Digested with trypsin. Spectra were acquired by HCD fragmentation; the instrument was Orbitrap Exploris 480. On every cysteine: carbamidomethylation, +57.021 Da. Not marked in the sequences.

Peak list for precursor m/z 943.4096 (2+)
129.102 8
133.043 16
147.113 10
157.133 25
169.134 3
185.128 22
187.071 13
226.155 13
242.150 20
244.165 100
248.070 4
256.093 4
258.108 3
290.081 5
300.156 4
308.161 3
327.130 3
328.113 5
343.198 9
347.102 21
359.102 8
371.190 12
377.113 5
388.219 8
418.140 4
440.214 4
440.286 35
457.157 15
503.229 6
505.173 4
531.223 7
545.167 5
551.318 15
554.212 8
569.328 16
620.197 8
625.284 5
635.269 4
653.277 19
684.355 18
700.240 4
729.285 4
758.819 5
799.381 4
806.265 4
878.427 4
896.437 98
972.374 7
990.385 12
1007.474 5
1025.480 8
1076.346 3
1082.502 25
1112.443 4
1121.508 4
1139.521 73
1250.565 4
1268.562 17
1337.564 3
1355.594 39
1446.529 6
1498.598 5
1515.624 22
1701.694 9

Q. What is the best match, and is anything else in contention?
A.
  ALGECSEGGEPDDEPVPK, confident, 99%

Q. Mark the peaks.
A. 244.165 = y(2); 896.437 = y(8); 1139.521 = y(11); 1355.594 = y(13); 440.286 = y(4); 157.133 = a(2); 1082.502 = y(10); 185.128 = b(2); 1515.624 = y(14); 347.102 = int GEC; 242.150 = b(3); 653.277 = int PDDEPV; 684.355 = y(6); 1268.562 = y(12); 569.328 = y(5); 133.043 = imm(C(cam)); 551.318 = y(5)-H2O; 457.157 = int EPDD; 187.071 = int GE; 226.155 = y(2)-H2O; 371.190 = b(4); 990.385 = b(10); 147.113 = y(1); 1701.694 = y(16); 343.198 = a(4); 129.102 = y(1)-H2O; 1025.480 = y(9); 554.212 = int PDDEP; 359.102 = int ECS-H2O; 531.223 = b(5); 972.374 = b(10)-H2O; 503.229 = a(5); 1446.529 = b(14); 290.081 = int EC; 1007.474 = y(9)-H2O; 1498.598 = y(14)-NH3; 377.113 = int ECS; 328.113 = int PDD; 1121.508 = y(11)-H2O; 799.381 = y(7); 248.070 = int CS; 878.427 = y(8)-H2O; 729.285 = b(7)-H2O; 300.156 = int LGE